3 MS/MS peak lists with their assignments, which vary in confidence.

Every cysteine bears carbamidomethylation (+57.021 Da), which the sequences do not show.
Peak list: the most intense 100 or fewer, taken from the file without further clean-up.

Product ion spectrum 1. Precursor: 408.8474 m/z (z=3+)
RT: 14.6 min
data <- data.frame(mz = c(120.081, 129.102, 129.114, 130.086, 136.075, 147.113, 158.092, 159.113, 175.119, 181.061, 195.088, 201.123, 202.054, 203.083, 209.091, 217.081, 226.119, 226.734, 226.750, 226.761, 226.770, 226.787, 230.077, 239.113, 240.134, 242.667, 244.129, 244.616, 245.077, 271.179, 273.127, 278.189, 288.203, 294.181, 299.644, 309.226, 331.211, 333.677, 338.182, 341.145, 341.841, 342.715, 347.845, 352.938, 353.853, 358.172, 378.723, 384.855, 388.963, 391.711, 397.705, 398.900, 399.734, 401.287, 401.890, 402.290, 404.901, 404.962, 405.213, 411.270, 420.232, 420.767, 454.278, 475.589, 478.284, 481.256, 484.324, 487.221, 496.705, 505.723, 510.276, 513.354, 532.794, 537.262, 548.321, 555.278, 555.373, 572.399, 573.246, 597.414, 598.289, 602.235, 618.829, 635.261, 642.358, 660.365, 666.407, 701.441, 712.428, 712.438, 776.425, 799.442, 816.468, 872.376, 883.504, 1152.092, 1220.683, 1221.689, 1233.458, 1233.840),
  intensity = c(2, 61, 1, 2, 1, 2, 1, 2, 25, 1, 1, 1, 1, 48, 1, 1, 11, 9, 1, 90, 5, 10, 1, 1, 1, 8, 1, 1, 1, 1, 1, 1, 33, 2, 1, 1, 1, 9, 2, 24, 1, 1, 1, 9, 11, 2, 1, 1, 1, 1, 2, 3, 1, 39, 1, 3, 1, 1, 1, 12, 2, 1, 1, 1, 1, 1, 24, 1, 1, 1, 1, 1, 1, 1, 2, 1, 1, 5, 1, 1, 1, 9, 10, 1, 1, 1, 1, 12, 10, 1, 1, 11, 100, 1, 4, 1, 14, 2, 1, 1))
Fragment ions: [(147.11, "y1"), (294.18, "y2"), (537.26, "y4"), (872.38, "y7"), (573.25, "b6"), (129.10, "y1-H2O"), (130.09, "y1-NH3"), (405.21, "y3-H2O"), (635.26, "y5-NH3"), (496.71, "y8-NH3^2"), (120.08, "imm. F"), (136.08, "imm. Y")]
Best candidate: GGTHGYDNEFK
Conf.: 60%
Could also be: another sequence or form - 40%

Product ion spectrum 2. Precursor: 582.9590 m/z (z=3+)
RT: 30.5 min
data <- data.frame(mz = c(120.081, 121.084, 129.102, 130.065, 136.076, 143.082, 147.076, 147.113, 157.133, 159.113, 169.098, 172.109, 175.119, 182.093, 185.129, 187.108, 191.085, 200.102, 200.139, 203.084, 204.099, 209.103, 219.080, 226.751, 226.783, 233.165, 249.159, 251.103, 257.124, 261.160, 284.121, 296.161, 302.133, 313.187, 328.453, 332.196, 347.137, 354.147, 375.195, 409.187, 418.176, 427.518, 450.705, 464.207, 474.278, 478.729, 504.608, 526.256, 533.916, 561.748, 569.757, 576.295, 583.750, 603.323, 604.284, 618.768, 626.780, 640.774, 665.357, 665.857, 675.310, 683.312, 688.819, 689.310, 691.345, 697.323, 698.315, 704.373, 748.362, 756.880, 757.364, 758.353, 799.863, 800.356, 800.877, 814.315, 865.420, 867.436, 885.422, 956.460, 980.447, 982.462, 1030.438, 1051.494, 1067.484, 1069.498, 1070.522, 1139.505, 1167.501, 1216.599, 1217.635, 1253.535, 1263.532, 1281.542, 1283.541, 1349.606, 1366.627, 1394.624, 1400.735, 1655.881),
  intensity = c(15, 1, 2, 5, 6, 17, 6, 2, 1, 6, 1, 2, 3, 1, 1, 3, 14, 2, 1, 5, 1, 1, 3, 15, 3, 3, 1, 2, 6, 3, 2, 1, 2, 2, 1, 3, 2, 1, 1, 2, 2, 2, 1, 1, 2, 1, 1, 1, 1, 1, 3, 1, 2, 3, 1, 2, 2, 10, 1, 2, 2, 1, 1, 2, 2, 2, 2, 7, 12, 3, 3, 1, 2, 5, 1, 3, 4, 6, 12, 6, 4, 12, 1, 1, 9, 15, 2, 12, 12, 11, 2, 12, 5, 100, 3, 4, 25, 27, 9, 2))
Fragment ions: [(147.11, "y1"), (691.35, "y6"), (748.36, "y7"), (885.42, "y8"), (956.46, "y9"), (478.73, "y9^2"), (1216.60, "y11"), (665.36, "y12^2"), (1400.74, "y13"), (219.08, "b2"), (347.14, "b3"), (418.18, "b4"), (800.88, "b15^2"), (129.10, "y1-H2O"), (191.09, "a2"), (120.08, "imm. F"), (121.08, "imm. F M+1")]
Best candidate: SMQAIFLAHGPGFNEK
Conf.: 99%
Molecular formula: C79H119N21O22S

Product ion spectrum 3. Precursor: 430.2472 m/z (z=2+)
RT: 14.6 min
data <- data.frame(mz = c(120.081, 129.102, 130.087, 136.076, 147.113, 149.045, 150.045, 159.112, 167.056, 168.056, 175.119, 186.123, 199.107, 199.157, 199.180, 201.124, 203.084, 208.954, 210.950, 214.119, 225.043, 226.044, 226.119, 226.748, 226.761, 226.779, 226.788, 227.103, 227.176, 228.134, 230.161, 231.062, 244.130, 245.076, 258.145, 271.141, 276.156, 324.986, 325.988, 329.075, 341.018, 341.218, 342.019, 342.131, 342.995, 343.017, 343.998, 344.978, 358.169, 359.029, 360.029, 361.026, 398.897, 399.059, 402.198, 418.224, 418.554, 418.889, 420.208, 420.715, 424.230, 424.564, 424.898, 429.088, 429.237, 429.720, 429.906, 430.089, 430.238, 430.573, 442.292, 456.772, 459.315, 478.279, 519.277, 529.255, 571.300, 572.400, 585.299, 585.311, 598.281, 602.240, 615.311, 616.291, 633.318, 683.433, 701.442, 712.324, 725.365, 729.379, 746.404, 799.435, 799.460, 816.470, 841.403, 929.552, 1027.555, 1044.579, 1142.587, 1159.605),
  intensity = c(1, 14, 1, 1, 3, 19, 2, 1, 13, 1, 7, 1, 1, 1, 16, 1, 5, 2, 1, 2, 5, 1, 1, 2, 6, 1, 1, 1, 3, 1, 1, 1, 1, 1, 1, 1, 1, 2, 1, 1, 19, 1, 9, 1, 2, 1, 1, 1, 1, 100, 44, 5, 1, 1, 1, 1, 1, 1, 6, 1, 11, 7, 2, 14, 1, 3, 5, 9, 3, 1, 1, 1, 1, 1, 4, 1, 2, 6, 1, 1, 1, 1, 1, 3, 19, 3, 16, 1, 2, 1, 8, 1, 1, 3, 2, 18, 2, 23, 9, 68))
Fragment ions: [(147.11, "y1"), (276.16, "y2"), (420.21, "y4"), (519.28, "y5"), (633.32, "y6"), (746.40, "y7"), (227.18, "b2"), (341.22, "b3"), (129.10, "y1-H2O"), (130.09, "y1-NH3"), (258.15, "y2-H2O"), (402.20, "y4-H2O"), (615.31, "y6-H2O"), (616.29, "y6-NH3"), (729.38, "y7-NH3"), (199.18, "a2")]
Best candidate: IINVGSEK
Conf.: 90%
Molecular formula: C37H66N10O13

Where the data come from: Pooled venom per species (30 µg) reduced, alkylated, FASP trypsin digestion, StageTip C18 desalting; 100 ng injected in triplicate on PepMap Neo C18 nanoLC, Orbitrap Exploris 480, positive DDA top-20 HCD. Recorded for this sample: material: venom (pooled per species); extract: in-solution tryptic digest (FASP); setting: wild-caught, Amazon rainforest. Digestion: trypsin. MS instrument: Orbitrap Exploris 480.